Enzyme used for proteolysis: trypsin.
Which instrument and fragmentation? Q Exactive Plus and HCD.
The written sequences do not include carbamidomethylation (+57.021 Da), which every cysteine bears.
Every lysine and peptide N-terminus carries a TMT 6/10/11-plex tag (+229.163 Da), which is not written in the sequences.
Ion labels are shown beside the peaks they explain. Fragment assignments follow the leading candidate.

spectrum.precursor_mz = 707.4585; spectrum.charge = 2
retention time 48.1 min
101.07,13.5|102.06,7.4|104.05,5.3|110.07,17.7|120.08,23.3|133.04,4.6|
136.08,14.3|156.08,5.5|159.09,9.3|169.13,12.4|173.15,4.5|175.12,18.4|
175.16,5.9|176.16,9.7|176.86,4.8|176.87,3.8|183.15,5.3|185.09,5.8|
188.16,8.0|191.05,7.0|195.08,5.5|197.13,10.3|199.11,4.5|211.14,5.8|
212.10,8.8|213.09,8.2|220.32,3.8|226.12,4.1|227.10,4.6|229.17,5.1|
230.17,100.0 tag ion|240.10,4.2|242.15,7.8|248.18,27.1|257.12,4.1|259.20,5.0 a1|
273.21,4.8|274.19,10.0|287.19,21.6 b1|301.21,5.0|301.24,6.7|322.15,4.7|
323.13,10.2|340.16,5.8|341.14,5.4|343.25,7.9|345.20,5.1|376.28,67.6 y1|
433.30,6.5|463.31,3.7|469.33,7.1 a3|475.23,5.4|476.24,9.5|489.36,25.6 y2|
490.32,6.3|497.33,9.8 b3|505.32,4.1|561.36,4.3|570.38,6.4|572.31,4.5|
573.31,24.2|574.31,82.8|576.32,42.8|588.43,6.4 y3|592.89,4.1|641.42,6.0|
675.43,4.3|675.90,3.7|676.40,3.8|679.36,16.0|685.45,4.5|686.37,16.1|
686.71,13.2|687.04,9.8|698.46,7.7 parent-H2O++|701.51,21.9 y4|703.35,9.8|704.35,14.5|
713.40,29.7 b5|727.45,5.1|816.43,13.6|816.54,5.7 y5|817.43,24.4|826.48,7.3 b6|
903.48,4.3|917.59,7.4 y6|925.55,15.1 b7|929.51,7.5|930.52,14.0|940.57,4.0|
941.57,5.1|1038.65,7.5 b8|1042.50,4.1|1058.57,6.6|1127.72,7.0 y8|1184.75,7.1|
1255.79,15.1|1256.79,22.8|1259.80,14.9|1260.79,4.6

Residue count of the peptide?
It contains 9 residues.

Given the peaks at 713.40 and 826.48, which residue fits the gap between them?
The step is 113.08; leucine or isoleucine (L/I) has residue mass 113.08 and matches it.

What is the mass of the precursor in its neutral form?
Subtract 1.00728 from the m/z and multiply the result by 2: 1412.902 Da.

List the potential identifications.
GPITDLVLK
Reliability: 99%

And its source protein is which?
Phosphate starvation-inducible protein PhoH (DQK91_19915, A0A6P1ZCR4), residues 385 to 393.

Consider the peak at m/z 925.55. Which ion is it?
The peak at m/z 925.55 belongs to b7, i.e. the first 7 residues (GPITDLV), charge 1+.

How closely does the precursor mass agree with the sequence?
Referenced to the computed m/z of 707.4577, the error is +1.1 ppm.